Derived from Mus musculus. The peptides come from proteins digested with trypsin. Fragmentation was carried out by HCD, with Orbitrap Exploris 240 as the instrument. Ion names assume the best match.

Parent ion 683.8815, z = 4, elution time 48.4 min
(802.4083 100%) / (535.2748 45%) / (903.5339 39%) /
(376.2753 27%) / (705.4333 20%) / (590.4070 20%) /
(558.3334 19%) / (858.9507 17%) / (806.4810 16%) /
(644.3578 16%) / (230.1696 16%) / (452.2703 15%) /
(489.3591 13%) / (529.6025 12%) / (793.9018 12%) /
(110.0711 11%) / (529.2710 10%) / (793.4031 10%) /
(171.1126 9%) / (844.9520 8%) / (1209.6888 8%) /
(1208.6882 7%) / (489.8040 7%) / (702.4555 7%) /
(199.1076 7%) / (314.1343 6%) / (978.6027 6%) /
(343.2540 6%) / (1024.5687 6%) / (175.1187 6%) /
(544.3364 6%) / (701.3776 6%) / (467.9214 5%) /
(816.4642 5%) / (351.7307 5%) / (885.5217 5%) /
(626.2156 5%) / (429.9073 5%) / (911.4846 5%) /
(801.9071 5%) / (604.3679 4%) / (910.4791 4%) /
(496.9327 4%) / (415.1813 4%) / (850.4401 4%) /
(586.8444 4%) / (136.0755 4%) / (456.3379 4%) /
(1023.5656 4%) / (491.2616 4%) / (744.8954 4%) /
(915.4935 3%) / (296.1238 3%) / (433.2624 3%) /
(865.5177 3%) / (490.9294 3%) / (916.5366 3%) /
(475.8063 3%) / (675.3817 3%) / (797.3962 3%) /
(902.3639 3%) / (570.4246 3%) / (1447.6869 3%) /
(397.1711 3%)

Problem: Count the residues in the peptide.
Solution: Its length is 18 residues.

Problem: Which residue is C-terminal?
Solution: K = lysine.

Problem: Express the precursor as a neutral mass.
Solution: 2731.497 Da, the result of (m/z minus 1.00728) times 4.

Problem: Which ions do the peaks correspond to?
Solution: 376.2753 y(1) +K[+229.1629], 489.3591 y(2) +I, 590.4070 y(3) +T, 705.4333 y(4) +D, 806.4810 y(5) +T, 903.5339 y(6) +P, 452.2703 y(6)++, 702.4555 b(2) +[+229.1629]-K[+229.1629]D, 351.7307 b(2)++, 865.5177 b(3) +Y, 433.2624 b(3)++, 978.6027 b(4) +L, 489.8040 b(4)++, 558.3334 b(5)++ +H, 586.8444 b(6)++ +G, 644.3578 b(7)++ +D, 429.9073 b(7)+++, 701.3776 b(8)++ +N, 467.9214 b(8)+++, 744.8954 b(9)++ +S, 496.9327 b(9)+++, 802.4083 b(10)++ +D, 535.2748 b(10)+++, 858.9507 b(11)++ +I, 915.4935 b(12)++ +I, 885.5217 y(6)-H2O, 793.4031 b(10)-H2O++, 793.9018 b(10)-NH3++, 850.4401 b(11)-NH3++, 171.1126 int PT-CO, 199.1076 int PT, 296.1238 int PTD-H2O, 314.1343 int PTD, 415.1813 int PTDT, 110.0711 imm. H, 136.0755 imm. Y, 230.1696 tag ion

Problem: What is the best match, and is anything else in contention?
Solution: [+229.1629]-K[+229.1629]DYLHGDNSDIIPTDTIK[+229.1629] (confidence 99%)

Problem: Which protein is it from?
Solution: Uricase (Uox, P25688), residues 55 to 72.

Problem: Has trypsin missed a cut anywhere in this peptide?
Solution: 1, namely after K1.

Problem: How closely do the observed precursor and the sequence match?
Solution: The mass error is -1.2 ppm, as the calculated m/z is 683.8823.

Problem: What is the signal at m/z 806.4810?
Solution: The signal at m/z 806.4810 corresponds to y(5), namely the last 5 residues (TDTIK), charge 1+.